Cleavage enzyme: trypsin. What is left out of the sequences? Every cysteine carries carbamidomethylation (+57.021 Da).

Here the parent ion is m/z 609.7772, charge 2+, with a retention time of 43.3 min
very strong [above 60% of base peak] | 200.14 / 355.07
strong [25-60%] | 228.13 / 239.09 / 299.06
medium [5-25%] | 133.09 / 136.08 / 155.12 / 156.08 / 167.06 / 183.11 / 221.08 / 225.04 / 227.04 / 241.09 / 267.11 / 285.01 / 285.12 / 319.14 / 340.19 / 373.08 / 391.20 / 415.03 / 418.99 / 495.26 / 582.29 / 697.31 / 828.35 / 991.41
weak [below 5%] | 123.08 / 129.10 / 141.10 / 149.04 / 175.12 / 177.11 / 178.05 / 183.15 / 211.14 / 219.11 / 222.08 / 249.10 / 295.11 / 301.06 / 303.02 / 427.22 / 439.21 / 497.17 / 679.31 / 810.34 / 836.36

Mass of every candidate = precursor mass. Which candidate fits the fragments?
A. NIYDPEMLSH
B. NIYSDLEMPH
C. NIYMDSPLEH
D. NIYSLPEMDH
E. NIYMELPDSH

Candidate C.

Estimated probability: 99%
Peak annotations: 136.08 = imm. Y | 156.08 = y1 | 183.15 = internal PL-CO | 200.14 = a2 | 211.14 = internal PL | 228.13 = b2 | 285.12 = y2 | 340.19 = internal PLE | 391.20 = b3 | 427.22 = internal SPLE | 495.26 = y4 | 582.29 = y5 | 679.31 = y6-H2O | 697.31 = y6 | 810.34 = y7-H2O | 828.35 = y7 | 991.41 = y8